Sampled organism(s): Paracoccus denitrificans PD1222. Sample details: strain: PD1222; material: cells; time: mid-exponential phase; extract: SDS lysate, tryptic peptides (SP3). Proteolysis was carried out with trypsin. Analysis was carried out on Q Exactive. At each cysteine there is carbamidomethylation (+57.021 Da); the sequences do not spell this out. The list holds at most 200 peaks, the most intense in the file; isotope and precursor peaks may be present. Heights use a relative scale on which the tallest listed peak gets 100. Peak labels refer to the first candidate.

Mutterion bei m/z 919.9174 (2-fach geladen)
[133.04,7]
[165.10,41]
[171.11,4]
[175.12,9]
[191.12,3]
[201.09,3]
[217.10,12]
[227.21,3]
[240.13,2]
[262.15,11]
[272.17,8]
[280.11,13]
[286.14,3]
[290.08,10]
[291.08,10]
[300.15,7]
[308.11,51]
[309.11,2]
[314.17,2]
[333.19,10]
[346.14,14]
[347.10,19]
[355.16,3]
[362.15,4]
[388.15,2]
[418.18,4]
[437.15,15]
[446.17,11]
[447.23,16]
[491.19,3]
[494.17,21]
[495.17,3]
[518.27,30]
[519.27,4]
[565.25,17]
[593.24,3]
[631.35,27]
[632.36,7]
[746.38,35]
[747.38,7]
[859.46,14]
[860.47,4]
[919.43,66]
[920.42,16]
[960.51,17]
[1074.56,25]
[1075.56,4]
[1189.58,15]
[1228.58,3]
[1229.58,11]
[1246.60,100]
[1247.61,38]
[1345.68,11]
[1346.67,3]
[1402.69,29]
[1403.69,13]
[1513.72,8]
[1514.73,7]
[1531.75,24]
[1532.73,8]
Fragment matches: 175.12 y1, 262.15 y2, 333.19 y3, 447.23 y4, 518.27 y5, 631.35 y6, 746.38 y7, 859.46 y8, 960.51 y9, 1074.56 y10, 1189.58 y11, 1246.60 y12, 1345.68 y13, 1402.69 y14, 1531.75 y15, 308.11 b2, 437.15 b3, 494.17 b4, 593.24 b5, 1229.58 y12-NH3, 1513.72 y15-H2O, 280.11 a2, 565.25 a5, 286.14 EGV internal, 290.08 CE internal, 300.15 DIA internal, 347.10 CEG internal, 388.15 GDNT internal, 446.17 CEGV internal, 133.04 imm. C(cam), 309.11 b2 13C, 519.27 y5 13C, 632.36 y6 13C, 747.38 y7 13C, 860.47 y8 13C, 1075.56 y10 13C, 1247.61 y12 13C, 1403.69 y14 13C, 1514.73 y15-H2O 13C
Proposed peptide: FCEGVGDNTIDIANASR
Conf.: secure
Monoisotopic mass: 1837.8265 Da; Precursor error: -3.4 ppm; Bond coverage: 15 of 16; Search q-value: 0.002; From protein: Phosphate ABC transporter substrate-binding protein, PhoT family (Pden_4330, A1BA50); Position in protein: 69-85; Species: Paracoccus denitrificans; Precursor neutral mass: 1837.820 Da